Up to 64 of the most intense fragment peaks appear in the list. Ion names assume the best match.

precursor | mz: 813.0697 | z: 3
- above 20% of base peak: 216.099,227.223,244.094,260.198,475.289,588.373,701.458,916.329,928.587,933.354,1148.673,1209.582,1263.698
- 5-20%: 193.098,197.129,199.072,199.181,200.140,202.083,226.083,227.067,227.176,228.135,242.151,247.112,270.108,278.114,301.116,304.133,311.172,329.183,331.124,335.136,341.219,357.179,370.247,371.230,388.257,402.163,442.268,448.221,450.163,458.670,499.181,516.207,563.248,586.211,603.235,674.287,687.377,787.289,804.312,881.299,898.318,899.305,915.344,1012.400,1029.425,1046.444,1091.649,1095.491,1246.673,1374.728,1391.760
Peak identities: 260.198 (y2), 388.257 (y3), 475.289 (y4), 588.373 (y5), 701.458 (y6), 928.587 (y8), 1091.649 (y9), 1148.673 (y10), 1263.698 (y11), 1391.760 (y12), 402.163 (b4), 516.207 (b5), 603.235 (b6), 804.312 (b8), 933.354 (b9), 1046.444 (b10), 370.247 (y3-H2O), 371.230 (y3-NH3), 1246.673 (y11-NH3), 1374.728 (y12-NH3), 687.377 (y12-H2O 2+), 270.108 (b3-H2O), 499.181 (b5-NH3), 586.211 (b6-NH3), 787.289 (b8-NH3), 915.344 (b9-H2O), 916.329 (b9-NH3), 1029.425 (b10-NH3), 199.181 (int(LL-CO)), 200.140 (int(NL-CO)), 202.083 (int(NS)), 216.099 (int(SQ)), 226.083 (int(EN-H2O)), 227.176 (int(LL)), 228.135 (int(NL)), 242.151 (int(LQ)), 244.094 (int(EN)), 278.114 (int(YN)), 301.116 (int(QDG)), 311.172 (int(LSQ-H2O)), 329.183 (int(LSQ)), 331.124 (int(SEN)), 335.136 (int(GYN)), 341.219 (int(NLL)), 357.179 (int(NEL)), 442.268 (int(LLSQ)), 448.221 (int(GYNL)), 450.163 (int(DGYN))
Proposed peptide: ASENNSSNELQDGYNLLLSQLK (99%)
PTMs: none
Formula: C102H165N29O40
Calculated monoisotopic mass: 2436.1769 Da
Matched intensity: 85%
Protein match: Unconventional myosin-Vb (myo5b, A0A8M9P3E4)
Species: Danio rerio
Precursor neutral mass: 2436.187 Da
Order not fixed by the main ion series: A1-N4, S7-N8, N15-L16, L21-K22

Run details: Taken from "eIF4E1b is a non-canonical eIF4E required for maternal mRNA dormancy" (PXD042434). The sample derives from Danio rerio. Protease used: trypsin. Precursors were fragmented using HCD.